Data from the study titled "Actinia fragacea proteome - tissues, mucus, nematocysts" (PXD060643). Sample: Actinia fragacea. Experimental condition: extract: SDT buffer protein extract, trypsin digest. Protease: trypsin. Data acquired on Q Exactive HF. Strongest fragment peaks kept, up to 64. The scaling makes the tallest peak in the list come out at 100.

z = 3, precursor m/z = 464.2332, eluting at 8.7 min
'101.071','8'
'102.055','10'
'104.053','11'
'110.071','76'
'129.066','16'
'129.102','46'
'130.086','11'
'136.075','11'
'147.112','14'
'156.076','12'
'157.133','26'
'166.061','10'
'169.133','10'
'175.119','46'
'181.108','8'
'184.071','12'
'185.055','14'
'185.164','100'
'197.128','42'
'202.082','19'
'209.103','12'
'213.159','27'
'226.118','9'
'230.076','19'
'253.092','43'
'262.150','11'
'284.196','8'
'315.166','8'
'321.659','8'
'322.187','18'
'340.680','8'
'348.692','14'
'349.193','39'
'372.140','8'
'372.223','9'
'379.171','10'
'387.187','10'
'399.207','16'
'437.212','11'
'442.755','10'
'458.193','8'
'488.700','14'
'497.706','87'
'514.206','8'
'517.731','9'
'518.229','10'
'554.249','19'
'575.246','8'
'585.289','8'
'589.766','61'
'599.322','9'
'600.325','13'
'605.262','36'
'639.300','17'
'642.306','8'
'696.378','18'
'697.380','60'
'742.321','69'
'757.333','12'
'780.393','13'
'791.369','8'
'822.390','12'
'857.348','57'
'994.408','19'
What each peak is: 185.164: a2+, 497.706: y8++, 110.071: Imm-H, 742.321: y6+, 589.766: y10++, 857.348: y7+, 175.119: y1+, 253.092: internal HD, 605.262: y5+, 213.159: b2+, 554.249: y9++, 230.076: internal ND, 994.408: y8+, 202.082: internal SN, 322.187: internal AIH, 639.300: y11++, 488.700: y8-H2O++, 184.071: internal SN-H2O, 437.212: internal AIHD, 518.229: y4+, 284.196: b3+
ID: LVAIHDHSNNDR (confidence 99%)
Modified residues: none | Calculated mass: 1389.6749 Da | Mass error: +2.0 ppm | Intensity explained: 56% | Backbone bonds with an ion: 9 of 11 | Observed mass: 1389.678 Da | Order not shown by the fragments: N9-D11